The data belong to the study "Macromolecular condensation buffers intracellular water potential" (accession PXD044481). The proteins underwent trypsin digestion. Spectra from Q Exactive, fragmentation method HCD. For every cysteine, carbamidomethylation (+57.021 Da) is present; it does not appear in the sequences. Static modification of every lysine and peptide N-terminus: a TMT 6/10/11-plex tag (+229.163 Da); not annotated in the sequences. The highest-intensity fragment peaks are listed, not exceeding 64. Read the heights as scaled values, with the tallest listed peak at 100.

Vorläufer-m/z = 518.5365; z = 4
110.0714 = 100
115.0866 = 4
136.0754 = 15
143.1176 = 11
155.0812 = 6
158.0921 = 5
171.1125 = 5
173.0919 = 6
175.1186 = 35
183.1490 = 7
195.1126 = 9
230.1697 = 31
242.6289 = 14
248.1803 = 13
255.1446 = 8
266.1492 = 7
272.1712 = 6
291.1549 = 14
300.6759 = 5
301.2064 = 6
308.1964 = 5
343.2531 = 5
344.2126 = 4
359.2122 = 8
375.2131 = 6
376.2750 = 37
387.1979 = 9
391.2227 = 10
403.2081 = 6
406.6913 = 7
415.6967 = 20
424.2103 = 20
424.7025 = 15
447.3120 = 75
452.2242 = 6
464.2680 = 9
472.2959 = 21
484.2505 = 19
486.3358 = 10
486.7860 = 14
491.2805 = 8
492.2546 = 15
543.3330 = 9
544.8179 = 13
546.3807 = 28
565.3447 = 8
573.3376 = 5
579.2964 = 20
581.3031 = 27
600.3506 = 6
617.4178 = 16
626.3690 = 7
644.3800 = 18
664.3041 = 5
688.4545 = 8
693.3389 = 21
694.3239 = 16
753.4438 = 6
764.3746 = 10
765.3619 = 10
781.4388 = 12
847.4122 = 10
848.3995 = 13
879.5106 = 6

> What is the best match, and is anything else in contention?
LEATHPPLPPAHPPPDR
Confidence: secure, 99%

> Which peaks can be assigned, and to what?
175.12,y1 +R
387.20,y3 +PD
484.25,y4 +P
242.63,y4^2+
581.30,y5 +P
291.15,y5^2+
492.25,y9^2+
343.25,b1 +L
472.30,b2 +E
543.33,b3 +A
644.38,b4 +T
781.44,b5 +H
391.22,b5^2+
544.82,b8^2+ +PPL
158.09,y1-NH3
626.37,b4-H2O
753.44,a5
266.15,PPA internal
308.20,PPL internal
403.21,PPAH internal
573.34,PPLPPA internal
110.07,immonium H
230.17,cleaved tag

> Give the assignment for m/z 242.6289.
mz=242.6289; ion=y4^2+; description=the last 4 residues (PPDR), charge 2+

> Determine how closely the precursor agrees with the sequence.
Error -2.1 ppm vs. calculated m/z 518.5376.